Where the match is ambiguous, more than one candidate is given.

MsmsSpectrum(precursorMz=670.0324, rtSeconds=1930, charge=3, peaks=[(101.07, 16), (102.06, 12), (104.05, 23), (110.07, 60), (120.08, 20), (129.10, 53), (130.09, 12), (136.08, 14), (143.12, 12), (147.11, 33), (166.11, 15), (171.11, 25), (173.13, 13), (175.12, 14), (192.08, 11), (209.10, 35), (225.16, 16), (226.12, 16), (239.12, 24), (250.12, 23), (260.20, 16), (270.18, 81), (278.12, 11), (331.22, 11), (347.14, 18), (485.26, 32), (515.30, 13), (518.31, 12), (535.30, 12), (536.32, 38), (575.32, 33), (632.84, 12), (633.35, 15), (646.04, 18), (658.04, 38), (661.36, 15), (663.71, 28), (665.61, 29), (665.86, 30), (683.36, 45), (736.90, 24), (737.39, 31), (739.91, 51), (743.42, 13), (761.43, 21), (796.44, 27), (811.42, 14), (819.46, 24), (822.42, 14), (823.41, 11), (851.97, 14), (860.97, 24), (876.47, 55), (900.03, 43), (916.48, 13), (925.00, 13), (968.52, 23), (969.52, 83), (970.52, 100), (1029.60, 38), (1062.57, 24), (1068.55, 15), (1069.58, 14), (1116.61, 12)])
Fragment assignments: 147.11 [y1], 260.20 [y2], 819.46 [y6], 1029.60 [y8], 515.30 [y8^2], 736.90 [y12^2], 239.12 [b2], 536.32 [b5], 737.39 [b13^2], 129.10 [y1-H2O], 130.09 [y1-NH3], 518.31 [b5-H2O], 743.42 [b7-H2O], 347.14 [int(QMS)], 101.07 [immonium Q], 104.05 [immonium M], 110.07 [immonium H], 120.08 [immonium F]
Suggested sequence: HTILAPQMSPIHFQFLK, 0.90
Mods: none
Cleavages seen: 7 of 16
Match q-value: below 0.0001
From protein: CoA-substrate-specific enzyme activase domain protein (DEACI_2070, A0A8S0WNM3)
Residues: 1007-1023
Taxon: Acididesulfobacillus acetoxydans
Measured neutral mass: 2007.075 Da
Order not shown by the fragments: H1-T2, I3-A5, P6-S9, P10-I11, H12-F13, Q14-F15

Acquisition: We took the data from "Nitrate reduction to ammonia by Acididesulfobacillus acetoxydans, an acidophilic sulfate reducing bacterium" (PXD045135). Derived from Acididesulfobacillus acetoxydans. Conditions of this sample: strain: DSM 29876; material: cells; medium: anoxic basal medium with glycerol and yeast extract; time: mid-exponential phase; treatment: nitrate as electron acceptor (20 mM nitrate). enzyme=trypsin. Run on Orbitrap Exploris 480, fragmented with HCD.